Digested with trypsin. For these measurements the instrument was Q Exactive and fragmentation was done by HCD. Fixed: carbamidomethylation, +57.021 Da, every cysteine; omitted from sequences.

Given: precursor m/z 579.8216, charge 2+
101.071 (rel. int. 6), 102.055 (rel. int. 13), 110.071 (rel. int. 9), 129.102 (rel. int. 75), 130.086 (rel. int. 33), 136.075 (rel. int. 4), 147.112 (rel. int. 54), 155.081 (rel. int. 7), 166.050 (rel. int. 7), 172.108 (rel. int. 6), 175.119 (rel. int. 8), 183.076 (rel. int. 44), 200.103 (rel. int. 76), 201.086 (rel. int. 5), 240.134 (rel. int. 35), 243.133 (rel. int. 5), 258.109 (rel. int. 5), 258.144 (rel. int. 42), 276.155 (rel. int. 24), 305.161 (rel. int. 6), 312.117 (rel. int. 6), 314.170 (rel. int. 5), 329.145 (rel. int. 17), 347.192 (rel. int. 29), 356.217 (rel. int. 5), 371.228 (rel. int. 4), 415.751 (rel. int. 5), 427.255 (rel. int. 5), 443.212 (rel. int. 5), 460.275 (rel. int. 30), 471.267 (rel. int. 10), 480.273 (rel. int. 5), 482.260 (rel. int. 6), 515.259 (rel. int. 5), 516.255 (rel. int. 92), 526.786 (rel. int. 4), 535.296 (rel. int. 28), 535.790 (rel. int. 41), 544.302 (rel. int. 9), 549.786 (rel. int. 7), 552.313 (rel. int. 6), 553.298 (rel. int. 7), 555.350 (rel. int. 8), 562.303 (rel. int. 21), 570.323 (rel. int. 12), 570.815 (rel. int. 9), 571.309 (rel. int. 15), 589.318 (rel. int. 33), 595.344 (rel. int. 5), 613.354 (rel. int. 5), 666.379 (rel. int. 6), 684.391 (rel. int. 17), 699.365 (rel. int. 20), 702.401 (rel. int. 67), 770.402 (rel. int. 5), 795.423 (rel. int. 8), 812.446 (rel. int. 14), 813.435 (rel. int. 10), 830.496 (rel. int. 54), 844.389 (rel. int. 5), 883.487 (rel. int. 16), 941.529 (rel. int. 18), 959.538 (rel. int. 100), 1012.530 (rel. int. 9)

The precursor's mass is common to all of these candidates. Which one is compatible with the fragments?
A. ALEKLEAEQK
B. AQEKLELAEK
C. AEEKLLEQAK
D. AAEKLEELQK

(B)

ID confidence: very high
Ions assigned: {"101.071": "immonium Q", "102.055": "immonium E", "129.102": "y1-18", "130.086": "y1-17", "147.112": "y1", "172.108": "a2", "183.076": "b2-17", "200.103": "b2", "201.086": "int. AE", "243.133": "int. LE", "258.109": "int. QE", "258.144": "y2-18", "276.155": "y2", "312.117": "b3-17", "314.170": "int. ELA", "329.145": "b3", "347.192": "y3", "356.217": "int. LEL", "371.228": "int. EKL", "415.751": "y7^2", "427.255": "int. LELA", "443.212": "int. ELAE", "460.275": "y4", "471.267": "y8-18^2", "480.273": "y8^2", "535.296": "y9-18^2", "535.790": "y9-17^2", "544.302": "y9^2", "552.313": "b5-18", "553.298": "b5-17", "570.323": "b5", "570.815": "precursor-18^2", "571.309": "precursor-17^2", "589.318": "y5", "684.391": "y6-18", "699.365": "b6", "702.401": "y6", "795.423": "b7-17", "812.446": "b7", "830.496": "y7", "883.487": "b8", "941.529": "y8-18", "959.538": "y8", "1012.530": "b9"}